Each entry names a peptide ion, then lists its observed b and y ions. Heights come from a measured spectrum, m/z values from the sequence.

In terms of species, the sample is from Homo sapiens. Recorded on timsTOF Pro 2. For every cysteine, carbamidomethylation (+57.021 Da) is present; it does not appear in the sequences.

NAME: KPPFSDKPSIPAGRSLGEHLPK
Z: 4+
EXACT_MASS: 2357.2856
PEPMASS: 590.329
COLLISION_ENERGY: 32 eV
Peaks
[244.166, 33] "y2"
[357.250, 37] "y3"
[397.232, 32] "y7^2+"
[449.245, 75] "b8^2+"
[470.276, 56] "b4"
[494.309, 51] "y4"
[582.828, 100] "y11^2+"
[631.354, 87] "y12^2+"
[672.335, 32] "b6"
[687.896, 77] "y13^2+"
[731.412, 62] "y14^2+"
[779.939, 42] "y15^2+"
[783.425, 22] "b15^2+"
[793.457, 59] "y7"
[800.430, 46] "b7"
[843.986, 46] "y16^2+"
[932.999, 88] "b18^2+"
[1018.550, 42] "y19^2+"
[1106.597, 54] "b21^2+"
[1261.701, 35] "y12"

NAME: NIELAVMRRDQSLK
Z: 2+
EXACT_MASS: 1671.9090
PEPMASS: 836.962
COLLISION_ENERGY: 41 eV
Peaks
[228.134, 100] "b2"
[357.177, 50] "b3"
[475.287, 69] "y4"
[541.298, 70] "b5"
[590.314, 58] "y5"
[902.517, 50] "y7"

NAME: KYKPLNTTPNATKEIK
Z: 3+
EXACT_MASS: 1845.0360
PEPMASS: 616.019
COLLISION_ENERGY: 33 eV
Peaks
[389.239, 100] "y3"
[420.261, 55] "b3"
[450.761, 69] "y8^2+"
[713.899, 52] "y13^2+"
[803.462, 53] "y7"
[900.515, 84] "y8"
[946.536, 11] "b8"

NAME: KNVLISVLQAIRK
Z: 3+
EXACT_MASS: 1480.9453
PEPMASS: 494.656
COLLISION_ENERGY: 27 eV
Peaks
[416.298, 58] "y3"
[455.298, 31] "b4"
[487.335, 79] "y4"
[568.382, 100] "b5"
[570.877, 81] "y10^2+"
[615.394, 66] "y5"
[655.414, 66] "b6"
[728.478, 57] "y6"
[754.482, 57] "b7"
[867.566, 69] "b8"
[914.578, 45] "y8"
[1027.662, 24] "y9"
[1140.746, 6] "y10"

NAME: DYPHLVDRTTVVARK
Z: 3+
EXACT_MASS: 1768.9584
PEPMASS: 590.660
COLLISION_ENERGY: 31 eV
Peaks
[374.251, 34] "y3"
[465.796, 40] "y8^2+"
[473.319, 24] "y4"
[513.209, 53] "b4"
[523.309, 39] "y9^2+"
[549.272, 21] "b9^2+"
[572.388, 21] "y5"
[572.844, 45] "y10^2+"
[599.796, 30] "b10^2+"
[626.293, 26] "b5"
[629.385, 66] "y11^2+"
[649.330, 24] "b11^2+"
[673.436, 14] "y6"
[697.915, 30] "y12^2+"
[725.362, 22] "b6"
[734.383, 24] "b13^2+"
[746.441, 100] "y13^2+"
[774.483, 21] "y7"
[827.973, 22] "y14^2+"
[840.389, 22] "b7"
[996.490, 22] "b8"

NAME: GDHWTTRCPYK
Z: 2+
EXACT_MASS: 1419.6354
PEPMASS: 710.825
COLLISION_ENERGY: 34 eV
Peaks
[310.115, 97] "b3"
[407.229, 85] "y3"
[723.361, 75] "y5"
[925.456, 100] "y7"
[1014.421, 57] "b8"
[1111.535, 70] "y8"

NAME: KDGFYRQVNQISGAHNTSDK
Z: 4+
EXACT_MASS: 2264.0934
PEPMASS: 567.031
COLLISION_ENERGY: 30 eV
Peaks
[349.172, 46] "y3"
[351.164, 80] "y6^2+"
[384.195, 18] "b6^2+"
[415.194, 47] "y8^2+"
[448.219, 54] "b4"
[458.710, 100] "y9^2+"
[515.252, 72] "y10^2+"
[554.780, 78] "b9^2+"
[564.262, 39] "y5"
[579.281, 50] "y11^2+"
[618.810, 39] "b10^2+"
[636.302, 73] "y12^2+"
[701.321, 35] "y6"
[718.868, 53] "b12^2+"
[747.378, 58] "b13^2+"
[767.383, 35] "b6"
[772.358, 37] "y7"
[782.897, 44] "b14^2+"
[829.380, 66] "y8"
[895.442, 53] "b7"
[909.448, 32] "y16^2+"
[916.412, 50] "y9"
[1029.496, 31] "y10"
[1108.553, 32] "b9"
[1157.555, 48] "y11"
[1271.597, 38] "y12"
[1349.696, 30] "b11"